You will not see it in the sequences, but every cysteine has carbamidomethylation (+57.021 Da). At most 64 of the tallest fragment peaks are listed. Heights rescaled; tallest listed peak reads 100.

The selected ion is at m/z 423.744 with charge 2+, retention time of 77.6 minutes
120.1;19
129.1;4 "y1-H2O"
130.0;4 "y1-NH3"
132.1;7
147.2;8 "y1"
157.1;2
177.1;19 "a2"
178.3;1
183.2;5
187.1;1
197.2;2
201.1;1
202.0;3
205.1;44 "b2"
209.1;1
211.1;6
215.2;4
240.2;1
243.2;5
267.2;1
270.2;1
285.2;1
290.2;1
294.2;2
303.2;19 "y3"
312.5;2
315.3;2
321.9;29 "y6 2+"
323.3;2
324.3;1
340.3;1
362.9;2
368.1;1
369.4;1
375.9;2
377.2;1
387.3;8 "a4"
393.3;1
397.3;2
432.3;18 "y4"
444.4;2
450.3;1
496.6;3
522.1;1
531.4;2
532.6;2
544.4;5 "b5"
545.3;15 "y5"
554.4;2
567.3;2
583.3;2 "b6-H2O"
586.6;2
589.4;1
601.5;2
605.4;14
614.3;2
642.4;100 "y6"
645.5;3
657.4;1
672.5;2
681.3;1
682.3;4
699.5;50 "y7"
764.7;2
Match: FGPIEGVK, 99%
Modified residues: none
Chemical formula: C40H63N9O11
Calculated monoisotopic mass: 845.4647 Da
Explained intensity: 71%
Backbone bonds with an ion: 6 of 7
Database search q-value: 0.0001
Measured neutral mass: 845.473 Da
Order not shown by the fragments: G6-V7

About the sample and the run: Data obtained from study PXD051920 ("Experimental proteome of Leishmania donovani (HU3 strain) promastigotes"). Origin (species): Leishmania donovani. Experimental condition: strain: HU3; material: promastigote cells; time: mid-logarithmic growth phase; medium: RPMI with 10% fetal bovine serum and hemin. The peptides come from proteins digested with trypsin. Spectra from LTQ Orbitrap Velos. Low-resolution MS/MS; allow 0.5 m/z on fragment masses.